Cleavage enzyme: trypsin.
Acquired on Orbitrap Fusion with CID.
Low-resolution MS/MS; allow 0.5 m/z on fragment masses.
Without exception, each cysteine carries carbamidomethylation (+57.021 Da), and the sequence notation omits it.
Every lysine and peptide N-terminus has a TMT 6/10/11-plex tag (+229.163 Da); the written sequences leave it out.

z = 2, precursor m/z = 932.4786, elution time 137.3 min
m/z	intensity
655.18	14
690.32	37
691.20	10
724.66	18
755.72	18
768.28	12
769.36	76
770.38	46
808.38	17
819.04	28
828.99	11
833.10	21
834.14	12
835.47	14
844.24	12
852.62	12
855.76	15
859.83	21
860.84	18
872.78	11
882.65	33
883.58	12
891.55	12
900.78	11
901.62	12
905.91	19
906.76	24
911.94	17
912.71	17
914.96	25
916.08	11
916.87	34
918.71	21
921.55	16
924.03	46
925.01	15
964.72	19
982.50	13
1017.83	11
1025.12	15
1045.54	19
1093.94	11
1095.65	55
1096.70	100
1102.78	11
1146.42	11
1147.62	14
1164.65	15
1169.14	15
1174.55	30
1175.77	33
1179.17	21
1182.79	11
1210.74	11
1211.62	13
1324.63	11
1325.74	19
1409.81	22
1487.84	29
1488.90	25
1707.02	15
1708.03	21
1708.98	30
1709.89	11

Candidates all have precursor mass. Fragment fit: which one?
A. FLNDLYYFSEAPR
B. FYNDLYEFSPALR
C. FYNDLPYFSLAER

B = FYNDLYEFSPALR. Per candidate, the matched b and y ions number 1 for A, 11 for B and 7 for C.

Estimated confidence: 99%
Peak assignments:
690.32	y6
691.20	y6+i
769.36	b4
770.38	b4+i
882.65	b5
883.58	b5+i
982.50	y8
1045.54	b6
1095.65	y9
1174.55	b7
1210.74	y10
1324.63	y11
1487.84	y12 or b10-H2O